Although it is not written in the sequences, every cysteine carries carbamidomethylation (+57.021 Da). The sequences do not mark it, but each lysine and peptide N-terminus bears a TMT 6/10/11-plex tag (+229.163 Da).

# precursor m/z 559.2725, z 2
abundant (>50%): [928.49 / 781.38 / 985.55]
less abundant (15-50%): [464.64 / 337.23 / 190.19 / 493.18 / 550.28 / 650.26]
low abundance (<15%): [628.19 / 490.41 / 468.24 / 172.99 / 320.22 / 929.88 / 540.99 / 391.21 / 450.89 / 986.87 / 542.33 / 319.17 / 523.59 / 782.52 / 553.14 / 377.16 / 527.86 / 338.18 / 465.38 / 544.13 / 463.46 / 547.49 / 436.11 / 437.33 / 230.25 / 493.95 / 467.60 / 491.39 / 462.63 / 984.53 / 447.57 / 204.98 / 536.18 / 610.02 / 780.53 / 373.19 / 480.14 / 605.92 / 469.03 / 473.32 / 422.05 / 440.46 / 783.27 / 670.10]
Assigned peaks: 190.19 y2 +GN | 337.23 y3 +F | 468.24 y4 +M | 628.19 y5 +C | 377.16 b1 +F | 490.41 b2 +L | 650.26 b3 +C | 781.38 b4 +M | 928.49 b5 +F | 985.55 b6 +G | 172.99 y2-NH3 | 319.17 y3-H2O | 320.22 y3-NH3 | 550.28 prec-H2O++ | 491.39 b2 iso1 | 782.52 b4 iso1
Top hit: FLCMFGN
Probability correct: 50%
Alternatives: FICMFGN - 50%
The I/L forms fit the peaks equally well.
Neutral mass: 1116.530 Da

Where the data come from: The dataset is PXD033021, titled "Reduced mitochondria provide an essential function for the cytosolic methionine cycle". The sample is from Paratrimastix pyriformis. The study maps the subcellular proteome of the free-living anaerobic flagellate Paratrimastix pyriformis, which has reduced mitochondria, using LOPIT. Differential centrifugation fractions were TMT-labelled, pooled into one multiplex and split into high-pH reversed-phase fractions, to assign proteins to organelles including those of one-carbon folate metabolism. The sample: material: cells; tmt channels: differential centrifugation subcellular fractions (LOPIT). Proteins were cut into peptides with trypsin. Run on Orbitrap Fusion, fragmented with CID. Fragments were measured at unit resolution, so match them within 0.5 m/z.